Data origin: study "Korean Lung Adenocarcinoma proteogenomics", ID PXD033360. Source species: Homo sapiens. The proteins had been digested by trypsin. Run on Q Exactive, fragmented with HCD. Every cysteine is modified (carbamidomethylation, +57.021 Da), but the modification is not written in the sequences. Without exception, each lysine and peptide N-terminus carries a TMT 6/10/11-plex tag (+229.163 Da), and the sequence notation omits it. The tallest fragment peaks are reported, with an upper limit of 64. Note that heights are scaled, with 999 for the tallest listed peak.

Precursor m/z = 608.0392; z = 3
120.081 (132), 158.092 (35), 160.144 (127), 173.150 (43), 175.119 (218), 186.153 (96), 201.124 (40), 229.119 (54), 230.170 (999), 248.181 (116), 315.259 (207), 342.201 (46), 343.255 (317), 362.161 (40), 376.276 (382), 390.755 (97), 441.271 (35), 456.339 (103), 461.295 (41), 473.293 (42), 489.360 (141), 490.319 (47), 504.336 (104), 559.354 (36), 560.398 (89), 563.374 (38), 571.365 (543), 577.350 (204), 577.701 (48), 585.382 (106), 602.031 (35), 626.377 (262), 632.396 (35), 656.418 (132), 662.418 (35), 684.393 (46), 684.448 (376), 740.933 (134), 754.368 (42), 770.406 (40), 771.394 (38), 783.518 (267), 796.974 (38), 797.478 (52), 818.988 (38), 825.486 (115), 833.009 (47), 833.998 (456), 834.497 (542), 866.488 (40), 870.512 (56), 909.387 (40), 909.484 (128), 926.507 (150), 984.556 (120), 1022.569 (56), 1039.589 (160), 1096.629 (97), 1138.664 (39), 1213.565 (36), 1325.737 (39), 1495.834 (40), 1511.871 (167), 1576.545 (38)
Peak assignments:
175.119  y1 +R
926.507  y5
1039.589  y6 +I
1138.664  y7 +V
626.377  y8++ +L
343.255  b1 +I
456.339  b2 +L
571.365  b3 +D
684.448  b4 +L
783.518  b5 +V
158.092  y1-NH3
662.418  y3-NH3
909.484  y5-NH3
1022.569  y6-NH3
315.259  a1
602.031  prec-H2O+++
342.201  internal-LDL
441.271  internal-LDLV
120.081  Imm-F
230.170  whole tag
Candidate: ILDLVISCFKR
P(correct): 0.99
Competing matches: none
Modified residues: only the fixed ones
Formula: C78[13C]8H146N18[15N]2O20S
Calculated mass: 1821.0952 Da
Mass error: +0.3 ppm
Explained intensity: 49%
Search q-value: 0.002
Taxon: Homo sapiens
Measured neutral mass: 1821.096 Da